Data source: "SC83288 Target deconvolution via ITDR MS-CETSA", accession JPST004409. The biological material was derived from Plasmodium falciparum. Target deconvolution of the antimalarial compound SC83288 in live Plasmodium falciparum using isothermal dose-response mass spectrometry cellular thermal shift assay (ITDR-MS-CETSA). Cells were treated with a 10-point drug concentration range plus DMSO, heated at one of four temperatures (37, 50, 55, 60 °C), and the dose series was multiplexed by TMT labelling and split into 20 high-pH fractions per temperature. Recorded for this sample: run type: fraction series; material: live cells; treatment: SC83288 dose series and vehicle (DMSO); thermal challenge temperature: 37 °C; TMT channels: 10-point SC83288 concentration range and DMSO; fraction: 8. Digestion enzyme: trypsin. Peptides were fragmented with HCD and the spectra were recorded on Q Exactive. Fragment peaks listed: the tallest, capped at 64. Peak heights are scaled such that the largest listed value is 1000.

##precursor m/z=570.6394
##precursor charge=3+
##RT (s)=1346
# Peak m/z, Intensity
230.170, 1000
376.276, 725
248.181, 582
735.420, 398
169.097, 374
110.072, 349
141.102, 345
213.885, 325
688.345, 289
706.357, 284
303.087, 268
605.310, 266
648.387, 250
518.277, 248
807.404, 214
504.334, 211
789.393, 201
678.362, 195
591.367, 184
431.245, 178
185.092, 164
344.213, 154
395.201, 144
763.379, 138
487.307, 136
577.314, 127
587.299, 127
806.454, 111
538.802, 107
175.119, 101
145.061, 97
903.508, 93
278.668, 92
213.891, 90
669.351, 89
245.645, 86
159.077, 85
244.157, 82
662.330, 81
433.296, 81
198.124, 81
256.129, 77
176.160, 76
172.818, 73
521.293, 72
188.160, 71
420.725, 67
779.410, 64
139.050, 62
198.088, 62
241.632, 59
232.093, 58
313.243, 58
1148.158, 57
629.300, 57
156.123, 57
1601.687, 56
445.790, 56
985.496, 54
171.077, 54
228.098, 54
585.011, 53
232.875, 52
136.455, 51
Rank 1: [TMT6plex]-NSSSTTPASGSQK[TMT6plex] (near certain)
Modifications: a TMT 6/10/11-plex tag on the N-terminus and a TMT 6/10/11-plex tag on K13
Formula: C64[13C]8H122N18[15N]2O27
Intensity explained: 54%
Species: Plasmodium falciparum
Precursor neutral mass: 1708.896 Da
Residues the ladder does not order: none
Marked peaks: 230.170 -> whole tag, 232.093 -> internal-SGS, 244.157 -> y2-NH3^2+, 256.129 -> internal-PAS, 344.213 -> b1, 376.276 -> y1, 431.245 -> b2, 487.307 -> y2-NH3, 504.334 -> y2, 518.277 -> b3, 577.314 -> a4, 587.299 -> b4-H2O, 591.367 -> y3, 605.310 -> b4, 648.387 -> y4, 678.362 -> a5, 688.345 -> b5-H2O, 706.357 -> b5, 735.420 -> y5, 779.410 -> a6, 789.393 -> b6-H2O, 806.454 -> y6, 807.404 -> b6, 903.508 -> y7